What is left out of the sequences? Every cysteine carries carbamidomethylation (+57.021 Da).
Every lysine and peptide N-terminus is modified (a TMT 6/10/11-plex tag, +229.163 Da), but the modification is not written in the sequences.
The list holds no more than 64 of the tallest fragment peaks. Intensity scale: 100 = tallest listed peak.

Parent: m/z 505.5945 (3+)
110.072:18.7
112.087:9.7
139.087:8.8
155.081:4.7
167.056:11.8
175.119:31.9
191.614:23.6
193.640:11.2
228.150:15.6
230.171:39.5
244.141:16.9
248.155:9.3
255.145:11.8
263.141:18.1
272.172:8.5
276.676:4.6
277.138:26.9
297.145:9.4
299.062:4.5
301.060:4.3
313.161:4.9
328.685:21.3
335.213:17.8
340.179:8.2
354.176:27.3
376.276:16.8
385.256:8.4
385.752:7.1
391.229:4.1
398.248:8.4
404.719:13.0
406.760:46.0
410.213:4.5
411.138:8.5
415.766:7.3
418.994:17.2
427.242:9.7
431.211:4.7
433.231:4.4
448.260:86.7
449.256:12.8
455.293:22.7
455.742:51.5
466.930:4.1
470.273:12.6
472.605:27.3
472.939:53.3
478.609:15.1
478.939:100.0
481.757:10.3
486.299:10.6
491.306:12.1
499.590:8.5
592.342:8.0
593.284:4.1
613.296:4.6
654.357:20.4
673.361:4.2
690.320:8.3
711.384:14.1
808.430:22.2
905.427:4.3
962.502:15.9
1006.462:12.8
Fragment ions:
- 175.119: y1 +R
- 272.172: y2 +P
- 470.273: y4 +PT
- 654.357: y6 +PS
- 711.384: y7 +G
- 808.430: y8 +P
- 404.719: y8++
- 433.231: y9++ +G
- 962.502: y10 +P
- 481.757: y10++
- 193.640: b1++ +R
- 277.138: b2++ +S[+79.9663]
- 354.176: b4++ +PG
- 431.211: b6++ +PG
- 255.145: y2-NH3
- 455.293: b2-H3PO4
- 228.150: b2-H3PO4++
- 276.676: b3-H3PO4++
- 690.320: b4-NH3
- 613.296: b10-H2O++
- 472.939: prec-H3PO4+++
- 499.590: prec-H2O+++
- 112.087: immonium R-NH3
- 230.171: cleaved tag
Rank 1: RS[+79.9663]PGPGPSPTPR
Posterior probability: 0.99
Competing matches: none in contention
Chemical formula: C59[13C]4H105N19[15N]O21P
Calculated monoisotopic mass: 1513.7605 Da
Precursor mass error: +0.8 ppm
Protein's organism: Mus musculus
Precursor neutral mass: 1513.762 Da

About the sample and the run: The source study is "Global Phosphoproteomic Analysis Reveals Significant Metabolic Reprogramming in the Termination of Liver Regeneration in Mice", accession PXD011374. The specimen is from Mus musculus. Recorded for this sample: material: liver; extract: phosphopeptides (IMAC enrichment). Digestion protease: trypsin. Spectra from Q Exactive Plus, fragmentation method HCD.